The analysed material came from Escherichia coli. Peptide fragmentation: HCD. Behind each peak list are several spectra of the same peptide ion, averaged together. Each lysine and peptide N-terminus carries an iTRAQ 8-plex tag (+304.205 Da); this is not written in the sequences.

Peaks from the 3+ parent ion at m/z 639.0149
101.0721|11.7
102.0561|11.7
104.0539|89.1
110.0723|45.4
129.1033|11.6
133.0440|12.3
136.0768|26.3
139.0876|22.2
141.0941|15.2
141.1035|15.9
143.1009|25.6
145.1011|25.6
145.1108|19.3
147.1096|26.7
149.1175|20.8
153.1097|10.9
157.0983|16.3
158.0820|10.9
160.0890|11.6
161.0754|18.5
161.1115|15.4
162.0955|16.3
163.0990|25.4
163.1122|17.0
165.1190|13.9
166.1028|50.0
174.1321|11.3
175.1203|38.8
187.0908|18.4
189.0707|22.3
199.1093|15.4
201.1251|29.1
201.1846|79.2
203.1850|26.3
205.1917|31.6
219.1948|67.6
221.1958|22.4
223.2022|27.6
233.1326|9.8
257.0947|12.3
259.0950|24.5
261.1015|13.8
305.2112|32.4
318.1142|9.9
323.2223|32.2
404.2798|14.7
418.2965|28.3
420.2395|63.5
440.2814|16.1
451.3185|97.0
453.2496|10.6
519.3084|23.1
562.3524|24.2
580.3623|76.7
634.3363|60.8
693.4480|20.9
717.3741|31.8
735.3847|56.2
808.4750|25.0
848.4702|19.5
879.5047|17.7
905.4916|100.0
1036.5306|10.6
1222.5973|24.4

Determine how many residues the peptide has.
The peptide has 12 residues.

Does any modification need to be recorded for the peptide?
The answer is no.

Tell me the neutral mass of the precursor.
The m/z less the proton mass (1.00728), all multiplied by 3, is 1914.023 Da.

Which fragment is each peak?
451.3185  y1
580.3623  y2
693.4480  y3
808.4750  y4
879.5047  y5
420.2395  b1
519.3084  b2
634.3363  b3
735.3847  b4
848.4702  b5
905.4916  b6
1036.5306  b7
1222.5973  b9
562.3524  y2-H2O
717.3741  b4-H2O
161.0754  internal-GM-CO
189.0707  internal-GM
318.1142  internal-MAD
102.0561  imm. E
104.0539  imm. M
305.2112  intact tag

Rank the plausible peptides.
1) DVDTLGMADIEK (0.99)

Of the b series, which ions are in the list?
b1, b2, b3, b4, b5, b6, b7 and b9.